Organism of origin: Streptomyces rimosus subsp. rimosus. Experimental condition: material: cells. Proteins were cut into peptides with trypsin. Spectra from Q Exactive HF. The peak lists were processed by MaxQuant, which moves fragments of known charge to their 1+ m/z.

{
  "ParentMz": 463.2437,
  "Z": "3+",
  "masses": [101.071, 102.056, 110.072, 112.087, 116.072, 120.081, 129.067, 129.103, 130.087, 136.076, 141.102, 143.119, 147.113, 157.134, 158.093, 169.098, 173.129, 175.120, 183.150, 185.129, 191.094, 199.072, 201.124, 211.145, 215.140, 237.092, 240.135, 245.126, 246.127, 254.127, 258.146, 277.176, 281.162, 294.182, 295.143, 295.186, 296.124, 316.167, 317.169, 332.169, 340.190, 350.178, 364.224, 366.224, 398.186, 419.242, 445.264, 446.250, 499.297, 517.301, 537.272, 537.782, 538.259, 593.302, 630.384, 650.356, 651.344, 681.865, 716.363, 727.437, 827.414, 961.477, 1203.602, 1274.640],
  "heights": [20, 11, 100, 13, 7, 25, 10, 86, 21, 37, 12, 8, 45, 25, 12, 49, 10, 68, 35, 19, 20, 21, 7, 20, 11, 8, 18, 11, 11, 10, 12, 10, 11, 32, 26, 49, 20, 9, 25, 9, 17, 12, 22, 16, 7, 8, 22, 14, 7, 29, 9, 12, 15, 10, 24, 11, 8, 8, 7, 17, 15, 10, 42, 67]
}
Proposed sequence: LAELADRDESLR
Conf.: 90%
Modified residues: none
Theoretical neutral mass: 1386.7103 Da
Share of listed intensity explained: 21%
Backbone bonds with an ion: 5 of 11
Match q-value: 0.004
Source protein: Major membrane protein I (mmpI4, A0ABY3Z6T5)
Observed mass: 1386.709 Da
Assigned peaks: y1+ = 175.12; y8+ = 961.48; y9++ = 537.78; y10+ = 1203.60; y11+ = 1274.64; b2+ = 185.13; y1-NH3+ = 158.09; y10-H2O++ = 593.30; a2+ = 157.13; E immonium = 102.06; R-NH3 immonium = 112.09